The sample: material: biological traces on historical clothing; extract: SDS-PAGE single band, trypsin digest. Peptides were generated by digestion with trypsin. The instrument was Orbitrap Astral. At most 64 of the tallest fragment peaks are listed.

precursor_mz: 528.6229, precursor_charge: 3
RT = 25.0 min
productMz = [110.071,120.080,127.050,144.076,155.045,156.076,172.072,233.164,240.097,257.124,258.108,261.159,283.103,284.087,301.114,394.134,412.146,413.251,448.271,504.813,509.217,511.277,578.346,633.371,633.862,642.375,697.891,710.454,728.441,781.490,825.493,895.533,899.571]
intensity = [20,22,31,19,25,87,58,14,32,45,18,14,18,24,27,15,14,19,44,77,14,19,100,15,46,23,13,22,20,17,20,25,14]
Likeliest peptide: unidentified